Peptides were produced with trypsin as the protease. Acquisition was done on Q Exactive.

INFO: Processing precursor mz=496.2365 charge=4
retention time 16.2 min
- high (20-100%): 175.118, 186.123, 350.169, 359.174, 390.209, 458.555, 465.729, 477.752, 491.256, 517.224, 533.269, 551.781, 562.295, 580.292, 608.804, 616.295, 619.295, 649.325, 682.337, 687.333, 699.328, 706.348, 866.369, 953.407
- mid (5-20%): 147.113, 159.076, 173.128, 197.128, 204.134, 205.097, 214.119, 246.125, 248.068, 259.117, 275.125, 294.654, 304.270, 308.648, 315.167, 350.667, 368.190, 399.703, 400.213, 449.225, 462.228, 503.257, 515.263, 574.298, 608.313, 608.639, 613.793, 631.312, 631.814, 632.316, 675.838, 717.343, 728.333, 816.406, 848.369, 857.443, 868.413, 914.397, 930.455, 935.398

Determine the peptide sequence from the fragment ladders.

The precursor at m/z 496.2365, charge 4+, has a neutral mass of 1980.917 Da.

y series, read from the C-terminus, beginning at water plus a proton (19.018):
y1 175.118: +156.100 = R
y3 390.209: +215.091 = possibly N + T, or Q + S (order not shown)
y4 491.256: +101.047 = T
y5 562.295: +71.039 = A
y6 649.325: +87.030 = S
y7 706.348: +57.023 = G
y8 866.369: +160.021 = C(+57.02)
y9 953.407: +87.038 = S
Intact peptide (MH+) less the final y ion: 1028.52 = a gap that this step does not resolve

Stepping through the b ions from the N-terminus, beginning from a proton (1.007):
b2 275.125: +274.118 = a mass that would fit H + H
b? 517.224: +242.099 = possibly N + Q (order not shown)
b? 616.295: +99.071 = V
b? 717.343: +101.048 = T
b? 816.406: +99.063 = V
b? 930.455: +114.049 = N

Joining the ladders at b 930.455 and y 953.407: 99.07 = V

Together the steps give [274.118 Da][242.099 Da]VTVNVSC[Carbamidomethyl]GSAT[215.091 Da]R, with each open stretch written as its mass.

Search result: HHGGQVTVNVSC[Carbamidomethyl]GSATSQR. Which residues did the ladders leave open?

The gap of 274.118 is HH, calculated 274.118.
The gap of 242.099 is GGQ, calculated 242.102.
The gap of 215.091 is SQ, calculated 215.091.
Total: 1980.918 Da calculated, 1980.917 Da from the precursor.

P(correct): 99%
Explained peaks:
* 175.118 = y1+ +R
* 390.209 = y3+ +SQ
* 491.256 = y4+ +T
* 562.295 = y5+ +A
* 649.325 = y6+ +S
* 706.348 = y7+ +G
* 866.369 = y8+ +C[Carbamidomethyl]
* 953.407 = y9+ +S
* 275.125 = b2+ +HH
* 517.224 = b5+ +GGQ
* 259.117 = b5++
* 616.295 = b6+ +V
* 308.648 = b6++
* 717.343 = b7+ +T
* 359.174 = b7++
* 816.406 = b8+ +V
* 930.455 = b9+ +N
* 465.729 = b9++
* 515.263 = b10++ +V
* 631.312 = y6-H2O+
* 848.369 = y8-H2O+
* 935.398 = y9-H2O+
* 699.328 = b7-H2O+
* 350.169 = b7-H2O++
* 399.703 = b8-H2O++
* 159.076 = SA internal
* 186.123 = VN-CO internal
* 214.119 = VN internal
* 248.068 = SC[Carbamidomethyl] internal
* 315.167 = TVN internal